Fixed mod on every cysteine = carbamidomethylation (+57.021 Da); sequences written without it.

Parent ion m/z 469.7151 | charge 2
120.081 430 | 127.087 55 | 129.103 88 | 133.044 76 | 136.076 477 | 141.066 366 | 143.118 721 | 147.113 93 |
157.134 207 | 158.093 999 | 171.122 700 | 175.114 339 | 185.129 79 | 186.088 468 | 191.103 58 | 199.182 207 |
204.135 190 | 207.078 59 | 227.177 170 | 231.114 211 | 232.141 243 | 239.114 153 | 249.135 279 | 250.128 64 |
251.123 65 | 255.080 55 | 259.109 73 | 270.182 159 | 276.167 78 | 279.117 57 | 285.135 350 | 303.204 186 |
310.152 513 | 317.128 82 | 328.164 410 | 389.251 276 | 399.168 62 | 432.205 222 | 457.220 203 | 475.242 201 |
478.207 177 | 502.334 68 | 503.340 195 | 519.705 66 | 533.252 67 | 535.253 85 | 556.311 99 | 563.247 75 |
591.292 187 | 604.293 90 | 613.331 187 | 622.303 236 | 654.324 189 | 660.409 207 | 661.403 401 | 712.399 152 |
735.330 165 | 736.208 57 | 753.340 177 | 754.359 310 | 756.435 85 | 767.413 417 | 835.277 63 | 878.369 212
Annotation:
191.10 → y2 +TA
328.16 → y3 +H
622.30 → y5 +FF
753.34 → y6 +M
186.09 → b2 +NA
317.13 → b3 +M
310.15 → y3-H2O
457.22 → y4-H2O
604.29 → y5-H2O
735.33 → y6-H2O
158.09 → a2
432.21 → FFH internal
533.25 → FFHT internal
563.25 → MFFH internal
120.08 → immonium F
Peptide candidates:
1. NAMFFHTA, probability 95%
Chemical formula: C43H59N11O11S; Theoretical neutral mass: 937.4116 Da; Error: +4.3 ppm; Cleavages seen: 4 of 7; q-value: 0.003; Taxon: Brucella abortus; Observed mass: 937.416 Da

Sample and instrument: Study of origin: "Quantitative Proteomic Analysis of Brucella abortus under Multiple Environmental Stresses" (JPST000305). The sample material stems from Brucella abortus. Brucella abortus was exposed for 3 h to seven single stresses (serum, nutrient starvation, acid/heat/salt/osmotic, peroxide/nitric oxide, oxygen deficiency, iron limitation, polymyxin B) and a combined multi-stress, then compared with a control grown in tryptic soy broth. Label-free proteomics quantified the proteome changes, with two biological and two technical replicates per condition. The sample: strain: 104-M; material: cells. Protease used: trypsin. Measurements were performed with Q Exactive as the instrument.